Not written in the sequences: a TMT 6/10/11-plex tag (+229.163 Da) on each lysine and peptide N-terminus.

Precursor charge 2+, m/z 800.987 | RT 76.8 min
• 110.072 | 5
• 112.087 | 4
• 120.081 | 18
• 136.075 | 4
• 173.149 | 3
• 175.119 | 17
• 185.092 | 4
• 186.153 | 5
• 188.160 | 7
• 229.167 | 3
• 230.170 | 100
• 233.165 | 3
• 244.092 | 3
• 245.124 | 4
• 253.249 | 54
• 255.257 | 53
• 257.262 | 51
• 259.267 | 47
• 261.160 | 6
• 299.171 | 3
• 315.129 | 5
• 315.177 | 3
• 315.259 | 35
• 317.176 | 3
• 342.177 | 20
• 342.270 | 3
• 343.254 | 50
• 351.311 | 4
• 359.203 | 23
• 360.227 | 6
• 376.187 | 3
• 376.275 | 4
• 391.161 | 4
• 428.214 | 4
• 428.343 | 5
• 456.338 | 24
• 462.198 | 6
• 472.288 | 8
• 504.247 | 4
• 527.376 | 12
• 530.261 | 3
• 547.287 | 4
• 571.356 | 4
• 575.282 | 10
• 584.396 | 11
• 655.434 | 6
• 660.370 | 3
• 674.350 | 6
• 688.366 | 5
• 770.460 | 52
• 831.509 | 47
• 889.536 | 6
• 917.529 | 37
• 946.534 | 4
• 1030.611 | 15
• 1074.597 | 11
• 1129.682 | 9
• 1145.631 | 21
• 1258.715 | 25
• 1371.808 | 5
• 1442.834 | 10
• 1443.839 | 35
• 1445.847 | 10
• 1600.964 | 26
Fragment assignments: 112.087 immonium R-17, 120.081 immonium F, 175.119 y1, 185.092 int PS, 230.170 whole tag, 233.165 int FI-28, 244.092 int GAD, 245.124 y2-17, 261.160 int FI, 315.129 int AGAD, 315.259 a1, 342.177 y3-17, 343.254 b1, 359.203 y3, 360.227 int FIV, 376.187 int DFI, 391.161 int GADF, 428.343 a2, 456.338 b2, 472.288 y4, 527.376 b3, 571.356 y5, 584.396 b4, 655.434 b5, 770.460 b6, 831.509 y7, 889.536 a7, 917.529 b7, 946.534 y8, 1030.611 b8, 1074.597 y10, 1129.682 b9, 1145.631 y11, 1258.715 y12, 1600.964 prec
Assignment: IIAGADFIVIPSR (99%)
Modifications: only the fixed ones
Molecular formula: C72[13C]4H126N17[15N]O19
Monoisotopic mass: 1599.9551 Da
Bond coverage: 11 of 12
Order taken from the database: P11-S12

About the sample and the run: The sample comes from Lathyrus oleraceus subsp. oleraceus. Conditions of this sample: material: seed protein isolate. Digest: trypsin. Run on Q Exactive.